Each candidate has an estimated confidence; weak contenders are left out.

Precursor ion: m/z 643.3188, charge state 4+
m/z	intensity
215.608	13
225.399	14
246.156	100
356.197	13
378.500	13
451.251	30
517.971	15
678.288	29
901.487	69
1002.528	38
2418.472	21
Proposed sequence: IC[Carbamidomethyl]ADAFYAGLNAMGLTPFAKPDAR, 60%
Precursor neutral mass: 2569.246 Da
Ions assigned:
246.16 y2
901.49 y8
1002.53 y9
451.25 y8^2+
678.29 b6

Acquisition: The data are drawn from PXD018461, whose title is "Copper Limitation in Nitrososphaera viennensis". Derived from Nitrososphaera viennensis EN76. Conditions of this sample: strain: EN76; material: cells; treatment: copper limitation (TETA chelator); time: 13 days; extract: TRIzol protein extract. Enzyme used for proteolysis: trypsin. The data come from Q Exactive Plus. Where isotope peaks gave a fragment's charge, it was converted to its singly charged m/z.